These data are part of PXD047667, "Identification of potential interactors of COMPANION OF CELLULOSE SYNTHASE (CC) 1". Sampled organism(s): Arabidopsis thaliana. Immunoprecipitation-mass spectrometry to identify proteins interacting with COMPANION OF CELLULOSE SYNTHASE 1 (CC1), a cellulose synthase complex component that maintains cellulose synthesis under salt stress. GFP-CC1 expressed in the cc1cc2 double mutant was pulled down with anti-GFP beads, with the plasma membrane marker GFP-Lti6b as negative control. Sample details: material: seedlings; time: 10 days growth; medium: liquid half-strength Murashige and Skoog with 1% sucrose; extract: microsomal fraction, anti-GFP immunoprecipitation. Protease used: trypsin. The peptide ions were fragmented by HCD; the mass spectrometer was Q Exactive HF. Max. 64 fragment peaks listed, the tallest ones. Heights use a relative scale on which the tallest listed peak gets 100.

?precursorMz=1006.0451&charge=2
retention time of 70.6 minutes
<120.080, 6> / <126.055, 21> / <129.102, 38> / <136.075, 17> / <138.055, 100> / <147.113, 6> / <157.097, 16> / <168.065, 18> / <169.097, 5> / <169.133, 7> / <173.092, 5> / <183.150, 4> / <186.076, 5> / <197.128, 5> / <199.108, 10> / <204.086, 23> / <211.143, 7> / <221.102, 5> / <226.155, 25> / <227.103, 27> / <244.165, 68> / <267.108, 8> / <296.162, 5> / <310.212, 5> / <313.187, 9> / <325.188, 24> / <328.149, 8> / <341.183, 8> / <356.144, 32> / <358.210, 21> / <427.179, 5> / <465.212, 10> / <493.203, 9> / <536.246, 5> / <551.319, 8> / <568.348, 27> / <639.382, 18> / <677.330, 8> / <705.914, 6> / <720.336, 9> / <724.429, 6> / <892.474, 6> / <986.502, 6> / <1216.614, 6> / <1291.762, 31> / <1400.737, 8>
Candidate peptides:
#1 (+43.01)-IAPEEHPVLLTEAPLNPK (90%)
Modifications: carbamylation on the N-terminus; Formula: C91H147N23O28; Calculated mass: 2010.0786 Da; Precursor mass error: -1.5 ppm; Share of listed intensity explained: 62%; Precursor neutral mass: 2010.076 Da; Order not fixed by the main ion series: E4-H6, P7-E12, P14-L15
Interpreted peaks: y1 = 147.113, y2 = 244.165, y3 = 358.210, y5 = 568.348, y6 = 639.382, y12 = 1291.762, y16(2+) = 892.474, b1 = 157.097, b3 = 325.188, b6 = 720.336, y2-18 = 226.155, y3-17 = 341.183, y5-17 = 551.319, y13-18(2+) = 705.914, a1 = 129.102, internal-AP = 169.097, internal-PV-28 = 169.133, internal-PL-28 = 183.150, internal-PV = 197.128, internal-PE-28 = 199.108, internal-PL = 211.143, internal-PE = 227.103, internal-EH = 267.108, internal-PVL = 310.212, internal-PEE = 356.144, internal-APEE = 427.179, internal-PEEH = 493.203